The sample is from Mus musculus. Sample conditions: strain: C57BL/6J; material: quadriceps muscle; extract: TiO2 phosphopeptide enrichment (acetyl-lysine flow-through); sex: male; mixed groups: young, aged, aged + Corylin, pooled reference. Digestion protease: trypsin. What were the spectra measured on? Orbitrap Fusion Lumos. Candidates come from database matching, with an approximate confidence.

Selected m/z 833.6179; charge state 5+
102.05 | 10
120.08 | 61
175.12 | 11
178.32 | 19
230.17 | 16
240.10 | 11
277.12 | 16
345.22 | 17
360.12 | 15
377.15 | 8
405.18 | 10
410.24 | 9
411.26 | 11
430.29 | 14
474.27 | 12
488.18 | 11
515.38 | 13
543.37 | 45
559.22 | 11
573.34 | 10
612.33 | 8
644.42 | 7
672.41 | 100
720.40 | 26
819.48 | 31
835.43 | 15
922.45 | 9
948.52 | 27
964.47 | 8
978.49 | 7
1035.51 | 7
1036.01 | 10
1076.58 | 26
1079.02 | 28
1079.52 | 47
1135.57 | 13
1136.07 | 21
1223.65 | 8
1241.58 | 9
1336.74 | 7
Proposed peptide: [TMT6plex]-K[Lactyl]IEFEQFLPMMQAISNNK[TMT6plex]DQGGYEDFVEGLR
Probability correct: 75%
Observed mass: 4163.053 Da
Labelled peaks: 175.12 -> y1, 345.22 -> y3, 474.27 -> y4, 573.34 -> y5, 720.40 -> y6, 835.43 -> y7, 964.47 -> y8, 1241.58 -> y11, 978.49 -> y15²⁺, 1035.51 -> y16²⁺, 1079.02 -> y17²⁺, 1135.57 -> y18²⁺, 430.29 -> b1, 543.37 -> b2, 672.41 -> b3, 819.48 -> b4, 410.24 -> b4²⁺, 948.52 -> b5, 1076.58 -> b6, 1223.65 -> b7, 612.33 -> b7²⁺, 1336.74 -> b8, 515.38 -> a2, 644.42 -> a3, 277.12 -> internal EF, 405.18 -> internal FEQ, 102.05 -> imm(E), 120.08 -> imm(F), 230.17 -> tag ion, 1036.01 -> y16²⁺ iso1, 1079.52 -> y17²⁺ iso1, 1136.07 -> y18²⁺ iso1